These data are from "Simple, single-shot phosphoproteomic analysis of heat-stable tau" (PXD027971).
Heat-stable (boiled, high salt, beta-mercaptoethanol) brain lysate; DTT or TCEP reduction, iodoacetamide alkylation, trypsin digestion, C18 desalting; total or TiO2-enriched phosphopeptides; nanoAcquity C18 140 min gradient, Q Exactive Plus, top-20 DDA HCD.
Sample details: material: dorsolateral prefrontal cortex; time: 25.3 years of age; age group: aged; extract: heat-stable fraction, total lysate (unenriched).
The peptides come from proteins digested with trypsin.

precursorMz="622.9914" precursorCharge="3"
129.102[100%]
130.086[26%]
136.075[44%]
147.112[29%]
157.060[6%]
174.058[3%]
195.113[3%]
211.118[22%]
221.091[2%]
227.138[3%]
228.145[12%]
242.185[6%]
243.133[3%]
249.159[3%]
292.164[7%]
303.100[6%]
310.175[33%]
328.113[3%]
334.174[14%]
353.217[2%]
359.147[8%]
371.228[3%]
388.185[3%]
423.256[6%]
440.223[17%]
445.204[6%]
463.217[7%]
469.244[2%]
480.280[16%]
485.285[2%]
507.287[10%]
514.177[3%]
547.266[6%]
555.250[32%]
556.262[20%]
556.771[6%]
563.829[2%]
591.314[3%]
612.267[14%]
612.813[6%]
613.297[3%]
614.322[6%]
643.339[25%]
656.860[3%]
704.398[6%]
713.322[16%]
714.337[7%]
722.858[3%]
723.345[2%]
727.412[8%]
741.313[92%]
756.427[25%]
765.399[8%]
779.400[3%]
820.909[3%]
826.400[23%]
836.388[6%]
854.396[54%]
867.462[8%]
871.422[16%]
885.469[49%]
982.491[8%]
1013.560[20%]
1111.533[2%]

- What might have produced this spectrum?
  ARPDDGELKELYGLYK, 0.99

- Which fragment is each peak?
  129.102	y1-H2O
130.086	y1-NH3
136.075	immonium Y
147.112	y1
211.118	b2-NH3
221.091	YG internal
228.145	b2
242.185	LK internal
243.133	EL internal
292.164	y2-H2O
310.175	y2
328.113	PDD internal
334.174	LYG internal
353.217	ELK-H2O internal
371.228	ELK internal
423.256	y3
440.223	b4
463.217	ELYG internal
480.280	y4
507.287	y8^2+
514.177	PDDGE internal
547.266	b10-H2O^2+
555.250	b5
563.829	y9^2+
612.267	b6
612.813	b11^2+
643.339	y5
656.860	y11^2+
713.322	a7
714.337	b13-NH3^2+
722.858	b13^2+
741.313	b7
756.427	y6
779.400	b14^2+
826.400	a8
836.388	b8-H2O
854.396	b8
867.462	y7-H2O
885.469	y7
982.491	b9
1013.560	y8
1111.533	b10

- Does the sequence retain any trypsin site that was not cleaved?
  After K9; 1 in total.